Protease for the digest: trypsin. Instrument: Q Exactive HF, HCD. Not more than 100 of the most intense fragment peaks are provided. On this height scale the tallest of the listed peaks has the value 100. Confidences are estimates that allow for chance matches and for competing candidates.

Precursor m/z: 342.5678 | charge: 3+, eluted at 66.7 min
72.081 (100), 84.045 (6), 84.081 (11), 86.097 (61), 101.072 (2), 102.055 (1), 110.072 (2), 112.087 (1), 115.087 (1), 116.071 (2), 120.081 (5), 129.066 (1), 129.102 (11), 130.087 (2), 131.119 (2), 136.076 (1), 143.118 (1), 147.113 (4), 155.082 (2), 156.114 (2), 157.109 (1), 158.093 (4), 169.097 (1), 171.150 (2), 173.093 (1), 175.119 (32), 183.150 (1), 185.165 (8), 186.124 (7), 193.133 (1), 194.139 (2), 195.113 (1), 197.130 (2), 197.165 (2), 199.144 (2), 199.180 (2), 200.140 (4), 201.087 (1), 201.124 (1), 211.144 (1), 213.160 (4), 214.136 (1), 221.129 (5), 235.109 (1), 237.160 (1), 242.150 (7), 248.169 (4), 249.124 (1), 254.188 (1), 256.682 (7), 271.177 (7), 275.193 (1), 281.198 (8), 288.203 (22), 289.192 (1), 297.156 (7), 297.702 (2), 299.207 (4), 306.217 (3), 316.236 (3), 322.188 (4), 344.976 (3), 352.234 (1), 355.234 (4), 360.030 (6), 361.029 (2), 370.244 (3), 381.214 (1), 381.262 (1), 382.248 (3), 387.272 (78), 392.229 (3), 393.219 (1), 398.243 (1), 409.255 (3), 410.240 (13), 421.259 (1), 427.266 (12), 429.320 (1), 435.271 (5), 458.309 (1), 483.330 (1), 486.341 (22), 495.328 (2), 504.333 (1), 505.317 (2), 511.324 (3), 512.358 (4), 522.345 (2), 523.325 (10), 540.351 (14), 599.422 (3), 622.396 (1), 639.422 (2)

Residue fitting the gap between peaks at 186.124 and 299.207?
Peak-to-peak difference 113.083; matches leucine or isoleucine (L/I), residue mass 113.084.

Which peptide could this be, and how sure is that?
GKLQLVVLR
Chance of being right: 99%

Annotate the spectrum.
immonium V at 72.081, immonium Q-NH3 at 84.045, immonium K-NH3 at 84.081, immonium L/I at 86.097, immonium Q at 101.072, immonium R-NH3 at 112.087, y1-H2O at 157.109, y1-NH3 at 158.093, b2-NH3 at 169.097, VV-CO internal at 171.150, y1 at 175.119, LV-CO internal at 185.165, b2 at 186.124, y3++ at 194.139, VV internal at 199.144, LV internal at 213.160, b4++ at 214.136, LQ internal at 242.150, y2-NH3 at 271.177, b3-H2O at 281.198, y2 at 288.203, b3 at 299.207, LQL internal at 355.234, y3-NH3 at 370.244, y3 at 387.272, b4-H2O at 409.255, b4-NH3 at 410.240, b4 at 427.266, KLQL internal at 483.330, y4 at 486.341, a5 at 512.358, b5-H2O at 522.345, b5-NH3 at 523.325, b5 at 540.351, y5 at 599.422, b6-NH3 at 622.396, b6 at 639.422

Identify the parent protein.
Tight junction protein 2 (TJP2, Q9UDY2), residues 375 to 383.

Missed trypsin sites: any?
The number of missed sites is 1: after K2.

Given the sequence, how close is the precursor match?
From the calculated m/z, 342.5658, an error of +5.7 ppm follows.